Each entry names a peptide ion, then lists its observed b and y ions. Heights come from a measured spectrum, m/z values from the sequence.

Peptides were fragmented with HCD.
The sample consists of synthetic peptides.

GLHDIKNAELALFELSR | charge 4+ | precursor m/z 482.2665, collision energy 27
	<peak mz="175.119" i="9"/> "y1"
	<peak mz="188.121" i="4"/> "y3++"
	<peak mz="252.642" i="1"/> "y4++"
	<peak mz="262.151" i="28"/> "y2"
	<peak mz="308.172" i="4"/> "b3"
	<peak mz="326.177" i="21"/> "y5++"
	<peak mz="375.235" i="81"/> "y3"
	<peak mz="382.719" i="2"/> "y6++"
	<peak mz="423.199" i="8"/> "b4"
	<peak mz="425.233" i="3"/> "b8++"
	<peak mz="464.261" i="1"/> "y12+++"
	<peak mz="489.754" i="14"/> "b9++"
	<peak mz="504.278" i="88"/> "y4"
	<peak mz="536.283" i="11"/> "b5"
	<peak mz="546.296" i="36"/> "b10++"
	<peak mz="581.814" i="100"/> "b11++"
	<peak mz="638.356" i="44"/> "b12++"
	<peak mz="651.346" i="54"/> "y5"
	<peak mz="664.378" i="3"/> "b6"
	<peak mz="711.891" i="6"/> "b13++"
	<peak mz="764.430" i="7"/> "y6"
	<peak mz="776.412" i="4"/> "b14++"
	<peak mz="835.467" i="1"/> "y7"
	<peak mz="849.458" i="6"/> "b8"
	<peak mz="978.500" i="4"/> "b9"
	<peak mz="1091.584" i="2"/> "b10"
	<peak mz="1162.621" i="6"/> "b11"
	<peak mz="1275.706" i="2"/> "b12"

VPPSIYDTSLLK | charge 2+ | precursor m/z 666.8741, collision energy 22
	<peak mz="147.113" i="1"/> "y1"
	<peak mz="197.128" i="25"/> "b2"
	<peak mz="260.197" i="1"/> "y2"
	<peak mz="294.181" i="1"/> "b3"
	<peak mz="381.213" i="1"/> "b4"
	<peak mz="460.313" i="1"/> "y4"
	<peak mz="494.297" i="3"/> "b5"
	<peak mz="561.361" i="1"/> "y5"
	<peak mz="568.814" i="16"/> "y10++"
	<peak mz="617.340" i="100"/> "y11++"
	<peak mz="657.361" i="1"/> "b6"
	<peak mz="676.388" i="1"/> "y6"
	<peak mz="772.388" i="1"/> "b7"
	<peak mz="839.451" i="5"/> "y7"
	<peak mz="952.535" i="1"/> "y8"
	<peak mz="1039.567" i="3"/> "y9"
	<peak mz="1073.551" i="1"/> "b10"
	<peak mz="1136.620" i="56"/> "y10"
	<peak mz="1186.635" i="1"/> "b11"
	<peak mz="1233.672" i="1"/> "y11"

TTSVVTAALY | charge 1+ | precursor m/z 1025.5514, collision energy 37
	<peak mz="182.081" i="28"/> "y1"
	<peak mz="203.103" i="100"/> "b2"
	<peak mz="290.135" i="54"/> "b3"
	<peak mz="295.165" i="16"/> "y2"
	<peak mz="389.203" i="74"/> "b4"
	<peak mz="488.271" i="23"/> "b5"
	<peak mz="731.393" i="13"/> "b8"
	<peak mz="844.477" i="16"/> "b9"

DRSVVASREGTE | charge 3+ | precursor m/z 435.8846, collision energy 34
	<peak mz="148.060" i="54"/> "y1"
	<peak mz="249.108" i="5"/> "y2"
	<peak mz="272.135" i="4"/> "b2"
	<peak mz="358.190" i="1"/> "b7++"
	<peak mz="359.167" i="14"/> "b3"
	<peak mz="375.175" i="1"/> "y7++"
	<peak mz="436.241" i="44"/> "b8++"
	<peak mz="458.236" i="100"/> "b4"
	<peak mz="500.762" i="5"/> "b9++"
	<peak mz="529.273" i="14"/> "b10++"
	<peak mz="557.304" i="38"/> "b5"
	<peak mz="579.797" i="16"/> "b11++"
	<peak mz="591.273" i="5"/> "y5"
	<peak mz="628.341" i="5"/> "b6"
	<peak mz="678.305" i="30"/> "y6"
	<peak mz="749.342" i="50"/> "y7"
	<peak mz="848.411" i="3"/> "y8"

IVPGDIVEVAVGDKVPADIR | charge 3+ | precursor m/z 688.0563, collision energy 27
	<peak mz="175.119" i="2"/> "y1"
	<peak mz="213.160" i="24"/> "b2"
	<peak mz="286.164" i="1"/> "y5++"
	<peak mz="288.203" i="35"/> "y2"
	<peak mz="335.698" i="1"/> "y6++"
	<peak mz="367.234" i="1"/> "b4"
	<peak mz="399.745" i="1"/> "y7++"
	<peak mz="482.261" i="5"/> "b5"
	<peak mz="485.769" i="1"/> "y9++"
	<peak mz="535.304" i="1"/> "y10++"
	<peak mz="570.822" i="1"/> "y11++"
	<peak mz="571.320" i="17"/> "y5"
	<peak mz="620.356" i="3"/> "y12++"
	<peak mz="670.388" i="5"/> "y6"
	<peak mz="684.878" i="4"/> "y13++"
	<peak mz="734.412" i="11"/> "y14++"
	<peak mz="790.954" i="4"/> "y15++"
	<peak mz="798.483" i="2"/> "y7"
	<peak mz="848.467" i="7"/> "y16++"
	<peak mz="876.978" i="13"/> "y17++"
	<peak mz="913.510" i="1"/> "y8"
	<peak mz="925.505" i="100"/> "y18++"
	<peak mz="970.532" i="5"/> "y9"
	<peak mz="1069.600" i="2"/> "y10"
	<peak mz="1140.637" i="2"/> "y11"
	<peak mz="1239.706" i="1"/> "y12"
	<peak mz="1368.748" i="1"/> "y13"

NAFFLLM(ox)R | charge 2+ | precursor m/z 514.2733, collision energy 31
	<peak mz="175.119" i="22"/> "y1"
	<peak mz="186.087" i="70"/> "b2"
	<peak mz="274.665" i="3"/> "y4++"
	<peak mz="322.154" i="10"/> "y2"
	<peak mz="333.156" i="73"/> "b3"
	<peak mz="348.199" i="6"/> "y5++"
	<peak mz="421.733" i="6"/> "y6++"
	<peak mz="435.238" i="40"/> "y3"
	<peak mz="480.224" i="3"/> "b4"
	<peak mz="548.323" i="72"/> "y4"
	<peak mz="695.391" i="100"/> "y5"
	<peak mz="842.459" i="66"/> "y6"
	<peak mz="913.496" i="3"/> "y7"

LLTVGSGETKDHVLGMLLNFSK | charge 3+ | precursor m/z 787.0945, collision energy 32
	<peak mz="147.113" i="38"/> "y1"
	<peak mz="227.175" i="76"/> "b2"
	<peak mz="234.145" i="27"/> "y2"
	<peak mz="328.223" i="45"/> "b3"
	<peak mz="381.213" i="23"/> "y3"
	<peak mz="495.256" i="27"/> "y4"
	<peak mz="608.340" i="22"/> "y5"
	<peak mz="721.424" i="26"/> "y6"
	<peak mz="866.459" i="14"/> "y15++"
	<peak mz="909.486" i="54"/> "y8"
	<peak mz="938.485" i="25"/> "y17++"
	<peak mz="966.996" i="100"/> "y18++"
	<peak mz="1016.530" i="42"/> "y19++"
	<peak mz="1067.054" i="67"/> "y20++"

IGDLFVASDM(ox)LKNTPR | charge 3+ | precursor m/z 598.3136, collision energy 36
	<peak mz="171.113" i="19"/> "b2"
	<peak mz="175.119" i="7"/> "y1"
	<peak mz="272.172" i="17"/> "y2"
	<peak mz="286.140" i="100"/> "b3"
	<peak mz="364.724" i="1"/> "y6++"
	<peak mz="373.219" i="10"/> "y3"
	<peak mz="399.224" i="3"/> "b4"
	<peak mz="438.242" i="6"/> "y7++"
	<peak mz="487.262" i="29"/> "y4"
	<peak mz="495.755" i="5"/> "y8++"
	<peak mz="539.271" i="17"/> "y9++"
	<peak mz="546.292" i="1"/> "b5"
	<peak mz="574.790" i="40"/> "y10++"
	<peak mz="615.357" i="29"/> "y5"
	<peak mz="624.324" i="23"/> "y11++"
	<peak mz="697.858" i="13"/> "y12++"
	<peak mz="728.441" i="16"/> "y6"
	<peak mz="754.401" i="2"/> "y13++"
	<peak mz="840.425" i="3"/> "y15++"
	<peak mz="875.477" i="7"/> "y7"
	<peak mz="990.504" i="7"/> "y8"
	<peak mz="1077.536" i="17"/> "y9"
	<peak mz="1148.573" i="23"/> "y10"
	<peak mz="1247.641" i="6"/> "y11"

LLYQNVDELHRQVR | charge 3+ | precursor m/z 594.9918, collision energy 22
	<peak mz="175.119" i="1"/> "y1"
	<peak mz="227.175" i="21"/> "b2"
	<peak mz="390.239" i="2"/> "b3"
	<peak mz="404.749" i="1"/> "y6++"
	<peak mz="469.270" i="4"/> "y7++"
	<peak mz="518.297" i="1"/> "b4"
	<peak mz="526.783" i="3"/> "y8++"
	<peak mz="576.318" i="5"/> "y9++"
	<peak mz="633.339" i="20"/> "y10++"
	<peak mz="697.368" i="23"/> "y11++"
	<peak mz="755.394" i="1"/> "b12++"
	<peak mz="778.900" i="100"/> "y12++"
	<peak mz="835.442" i="12"/> "y13++"
	<peak mz="846.436" i="1"/> "b7"

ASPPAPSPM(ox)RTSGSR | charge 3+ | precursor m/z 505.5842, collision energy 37
	<peak mz="159.076" i="5"/> "b2"
	<peak mz="175.119" i="7"/> "y1"
	<peak mz="256.129" i="1"/> "b3"
	<peak mz="319.172" i="2"/> "y3"
	<peak mz="332.180" i="1"/> "y6++"
	<peak mz="353.182" i="2"/> "b4"
	<peak mz="406.204" i="5"/> "y4"
	<peak mz="454.224" i="8"/> "y8++"
	<peak mz="497.740" i="5"/> "y9++"
	<peak mz="507.252" i="5"/> "y5"
	<peak mz="546.267" i="80"/> "y10++"
	<peak mz="581.785" i="27"/> "y11++"
	<peak mz="630.312" i="100"/> "y12++"
	<peak mz="670.817" i="1"/> "b14++"
	<peak mz="678.838" i="9"/> "y13++"

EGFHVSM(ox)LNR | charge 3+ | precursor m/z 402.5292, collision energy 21
	<peak mz="175.119" i="9"/> "y1"
	<peak mz="201.627" i="4"/> "y3++"
	<peak mz="275.144" i="6"/> "y4++"
	<peak mz="289.162" i="69"/> "y2"
	<peak mz="318.660" i="4"/> "y5++"
	<peak mz="368.195" i="3"/> "y6++"
	<peak mz="402.246" i="100"/> "y3"
	<peak mz="436.724" i="6"/> "y7++"
	<peak mz="471.199" i="1"/> "b4"
	<peak mz="510.258" i="4"/> "y8++"
	<peak mz="538.769" i="7"/> "y9++"
	<peak mz="549.281" i="12"/> "y4"
	<peak mz="636.313" i="5"/> "y5"
	<peak mz="735.382" i="1"/> "y6"

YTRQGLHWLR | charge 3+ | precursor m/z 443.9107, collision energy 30
	<peak mz="175.119" i="30"/> "y1"
	<peak mz="265.118" i="2"/> "b2"
	<peak mz="288.203" i="22"/> "y2"
	<peak mz="306.174" i="54"/> "y4++"
	<peak mz="362.716" i="1"/> "y5++"
	<peak mz="391.227" i="1"/> "y6++"
	<peak mz="421.219" i="6"/> "b3"
	<peak mz="428.725" i="16"/> "b7++"
	<peak mz="474.282" i="100"/> "y3"
	<peak mz="521.765" i="2"/> "b8++"
	<peak mz="533.307" i="11"/> "y8++"
	<peak mz="549.278" i="2"/> "b4"
	<peak mz="578.307" i="6"/> "b9++"
	<peak mz="583.831" i="42"/> "y9++"
	<peak mz="606.299" i="23"/> "b5"
	<peak mz="611.341" i="36"/> "y4"
	<peak mz="719.383" i="49"/> "b6"
	<peak mz="781.447" i="4"/> "y6"
	<peak mz="856.442" i="7"/> "b7"
	<peak mz="909.505" i="2"/> "y7"